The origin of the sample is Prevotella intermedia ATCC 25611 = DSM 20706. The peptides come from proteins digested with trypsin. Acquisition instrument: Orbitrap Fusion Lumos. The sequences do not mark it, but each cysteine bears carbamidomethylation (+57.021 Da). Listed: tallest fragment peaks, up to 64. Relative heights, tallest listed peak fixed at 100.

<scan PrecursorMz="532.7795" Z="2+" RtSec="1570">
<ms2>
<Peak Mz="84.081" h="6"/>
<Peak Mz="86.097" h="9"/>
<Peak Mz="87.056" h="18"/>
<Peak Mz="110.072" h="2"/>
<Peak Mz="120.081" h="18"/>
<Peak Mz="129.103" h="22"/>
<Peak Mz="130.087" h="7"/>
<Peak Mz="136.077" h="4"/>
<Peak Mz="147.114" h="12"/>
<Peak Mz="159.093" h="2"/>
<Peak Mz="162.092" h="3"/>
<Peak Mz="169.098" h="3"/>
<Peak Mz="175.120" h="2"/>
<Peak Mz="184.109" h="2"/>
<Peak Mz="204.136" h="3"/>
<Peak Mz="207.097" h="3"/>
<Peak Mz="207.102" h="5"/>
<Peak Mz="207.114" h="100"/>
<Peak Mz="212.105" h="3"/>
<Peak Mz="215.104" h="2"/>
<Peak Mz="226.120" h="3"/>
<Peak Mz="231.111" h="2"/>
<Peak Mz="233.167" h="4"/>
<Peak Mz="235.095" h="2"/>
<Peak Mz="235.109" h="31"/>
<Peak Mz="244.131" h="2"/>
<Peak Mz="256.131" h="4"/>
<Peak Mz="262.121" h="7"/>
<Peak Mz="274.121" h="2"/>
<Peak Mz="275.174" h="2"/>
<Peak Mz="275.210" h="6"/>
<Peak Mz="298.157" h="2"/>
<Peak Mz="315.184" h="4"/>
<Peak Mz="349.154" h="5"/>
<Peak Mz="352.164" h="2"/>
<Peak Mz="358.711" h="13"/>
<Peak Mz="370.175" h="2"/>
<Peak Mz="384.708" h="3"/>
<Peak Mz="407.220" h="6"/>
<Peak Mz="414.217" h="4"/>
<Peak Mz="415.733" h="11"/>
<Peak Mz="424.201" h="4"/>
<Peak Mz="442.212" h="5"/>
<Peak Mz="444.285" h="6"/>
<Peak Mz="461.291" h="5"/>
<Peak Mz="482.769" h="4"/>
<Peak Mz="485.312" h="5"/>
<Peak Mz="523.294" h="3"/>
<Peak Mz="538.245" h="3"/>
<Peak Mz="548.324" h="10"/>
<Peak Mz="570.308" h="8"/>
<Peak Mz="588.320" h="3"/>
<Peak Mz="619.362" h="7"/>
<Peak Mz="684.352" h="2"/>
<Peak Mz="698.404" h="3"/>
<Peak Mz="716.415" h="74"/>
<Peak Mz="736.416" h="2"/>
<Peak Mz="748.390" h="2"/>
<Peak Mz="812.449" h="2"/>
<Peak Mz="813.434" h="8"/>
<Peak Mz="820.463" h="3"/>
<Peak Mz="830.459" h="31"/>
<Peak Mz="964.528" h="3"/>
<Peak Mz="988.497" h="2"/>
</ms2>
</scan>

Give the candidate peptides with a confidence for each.
SFNPASWKK (confident, 99%)

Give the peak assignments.
K-NH3 immonium at 84.081; N immonium at 87.056; F immonium at 120.081; y1-H2O at 129.103; y1-NH3 at 130.087; y1 at 147.114; W immonium at 159.093; internal-PA at 169.098; internal-NP-CO at 184.109; a2 at 207.114; internal-NP at 212.105; b2 at 235.109; internal-PAS at 256.131; internal-FN at 262.121; internal-SW at 274.121; y2 at 275.210; internal-WK at 315.184; b3 at 349.154; y6++ at 358.711; internal-NPAS at 370.175; y7-NH3++ at 407.220; y7++ at 415.733; internal-PASW at 442.212; y3 at 461.291; y4 at 548.324; internal-PASWK at 570.308; y5 at 619.362; y6-H2O at 698.404; y6 at 716.415; y7-H2O at 812.449; y7-NH3 at 813.434; y7 at 830.459
Apparently also in the isolation window: VDLNHPLAGK, charge 2, m/z 532.30; its peaks: y2 at 204.136; b2 at 215.104; y3 at 275.174; y5 at 485.312; y7 at 736.416; y9 at 964.528